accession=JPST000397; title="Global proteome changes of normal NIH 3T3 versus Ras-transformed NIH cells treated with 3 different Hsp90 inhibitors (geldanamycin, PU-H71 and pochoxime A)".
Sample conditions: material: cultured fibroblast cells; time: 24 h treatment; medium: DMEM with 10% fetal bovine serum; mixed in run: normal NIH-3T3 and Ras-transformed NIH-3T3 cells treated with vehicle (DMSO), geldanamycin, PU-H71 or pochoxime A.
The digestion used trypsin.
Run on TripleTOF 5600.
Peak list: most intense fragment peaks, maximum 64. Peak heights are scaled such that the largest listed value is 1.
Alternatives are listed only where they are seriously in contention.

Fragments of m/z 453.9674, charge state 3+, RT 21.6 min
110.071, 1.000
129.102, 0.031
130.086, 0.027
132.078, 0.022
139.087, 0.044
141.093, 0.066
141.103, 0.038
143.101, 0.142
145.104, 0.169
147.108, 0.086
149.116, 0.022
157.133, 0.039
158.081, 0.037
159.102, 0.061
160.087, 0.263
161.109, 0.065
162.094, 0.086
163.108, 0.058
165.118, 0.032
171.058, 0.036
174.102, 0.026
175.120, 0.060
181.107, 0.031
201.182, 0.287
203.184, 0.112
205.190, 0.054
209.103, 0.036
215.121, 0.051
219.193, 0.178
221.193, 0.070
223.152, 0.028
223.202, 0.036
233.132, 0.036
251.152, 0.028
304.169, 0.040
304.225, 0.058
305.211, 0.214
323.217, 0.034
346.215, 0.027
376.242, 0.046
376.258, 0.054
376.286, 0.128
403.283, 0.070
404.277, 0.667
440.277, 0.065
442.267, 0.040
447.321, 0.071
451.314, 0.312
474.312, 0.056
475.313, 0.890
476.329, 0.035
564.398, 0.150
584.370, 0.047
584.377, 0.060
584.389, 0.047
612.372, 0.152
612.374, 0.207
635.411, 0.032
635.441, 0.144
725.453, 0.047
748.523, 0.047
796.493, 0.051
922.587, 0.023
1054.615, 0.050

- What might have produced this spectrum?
  (+304.21)-VAHLALK(+304.21) 99%

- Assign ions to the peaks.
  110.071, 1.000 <immonium H>
129.102, 0.031 <?>
130.086, 0.027 <?>
132.078, 0.022 <?>
139.087, 0.044 <?>
141.093, 0.066 <?>
141.103, 0.038 <?>
143.101, 0.142 <?>
145.104, 0.169 <?>
147.108, 0.086 <?>
149.116, 0.022 <?>
157.133, 0.039 <?>
158.081, 0.037 <?>
159.102, 0.061 <?>
160.087, 0.263 <?>
161.109, 0.065 <?>
162.094, 0.086 <?>
163.108, 0.058 <?>
165.118, 0.032 <?>
171.058, 0.036 <?>
174.102, 0.026 <?>
175.120, 0.060 <?>
181.107, 0.031 <internal-AH-28>
201.182, 0.287 <?>
203.184, 0.112 <?>
205.190, 0.054 <?>
209.103, 0.036 <internal-AH>
215.121, 0.051 <?>
219.193, 0.178 <?>
221.193, 0.070 <?>
223.152, 0.028 <?>
223.202, 0.036 <?>
233.132, 0.036 <?>
251.152, 0.028 <?>
304.169, 0.040 <?>
304.225, 0.058 <?>
305.211, 0.214 <whole tag>
323.217, 0.034 <?>
346.215, 0.027 <?>
376.242, 0.046 <?>
376.258, 0.054 <?>
376.286, 0.128 <a1>
403.283, 0.070 <?>
404.277, 0.667 <b1>
440.277, 0.065 <?>
442.267, 0.040 <?>
447.321, 0.071 <a2>
451.314, 0.312 <y1>
474.312, 0.056 <?>
475.313, 0.890 <b2>
476.329, 0.035 <?>
564.398, 0.150 <y2>
584.370, 0.047 <?>
584.377, 0.060 <a3>
584.389, 0.047 <?>
612.372, 0.152 <?>
612.374, 0.207 <b3>
635.411, 0.032 <?>
635.441, 0.144 <y3>
725.453, 0.047 <b4>
748.523, 0.047 <y4>
796.493, 0.051 <b5>
922.587, 0.023 <?>
1054.615, 0.050 <?>

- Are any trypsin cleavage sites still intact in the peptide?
  Missed sites: 0.

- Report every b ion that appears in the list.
  b1, b2, b3, b4 and b5.

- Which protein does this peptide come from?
  26S proteasome non-ATPase regulatory subunit 4 (Psmd4, O35226), residues 92 to 98.

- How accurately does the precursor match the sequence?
  Since the calculated m/z is 453.9693, the error works out to -4.1 ppm.